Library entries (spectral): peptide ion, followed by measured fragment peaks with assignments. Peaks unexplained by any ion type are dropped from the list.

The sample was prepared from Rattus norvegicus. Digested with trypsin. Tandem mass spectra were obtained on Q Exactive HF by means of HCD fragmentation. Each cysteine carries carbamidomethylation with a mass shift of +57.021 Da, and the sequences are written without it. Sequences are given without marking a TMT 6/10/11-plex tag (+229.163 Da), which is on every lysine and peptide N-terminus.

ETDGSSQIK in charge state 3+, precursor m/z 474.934
101.071	148	immonium Q
102.055	116	immonium E
230.171	893	intact tag
376.276	999	y1
489.362	403	y2
575.290	140	b3
600.396	167	y3-NH3
617.416	92	y3
632.310	265	b4
691.346	96	a5
701.331	114	b5-H2O
719.343	166	b5
788.362	86	b6-H2O
934.426	69	b7
Assignment confidence: confident, 99%

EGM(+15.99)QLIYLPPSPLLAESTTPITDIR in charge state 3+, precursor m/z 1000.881
136.076	447	immonium Y
175.119	87	y1
185.092	66	int(PS)
195.113	54	int(PP)
211.143	112	int(LP)
230.171	49	intact tag
264.135	52	int(PPS-H2O)
282.145	297	int(PPS)
288.203	563	y2
324.231	59	int(PLL)
492.282	230	int(PPSPL)
605.369	190	int(PPSPLL)
627.334	44	b4-CH4SO
691.330	261	b4
714.415	351	y6
740.419	45	b5-CH4SO
804.416	359	b5
815.465	146	y7
853.497	78	b6-CH4SO
904.497	582	y17^2
916.511	169	y8
917.500	648	b6
1016.559	195	b7-CH4SO
1080.565	656	b7
1129.644	219	b8-CH4SO
1132.585	185	y10
1165.657	77	a8
1193.645	999	b8
1203.627	233	y11
1316.697	141	y12
1526.825	116	y14
1613.858	73	y15
1710.914	104	y16
1807.995	310	y17
Assignment confidence: confident, 99%

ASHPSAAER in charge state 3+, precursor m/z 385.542
102.055	999	immonium E
110.072	771	immonium H
112.087	117	immonium R-NH3
158.093	81	y1-NH3
175.119	403	y1
230.170	181	intact tag
273.213	48	a1
301.208	101	b1
315.663	142	y6^2
370.227	43	b2-H2O
375.198	76	y3
388.240	326	b2
446.236	182	y4
497.307	192	a3
525.300	211	b3
533.268	451	y5
630.322	175	y6
Assignment confidence: confident, 99%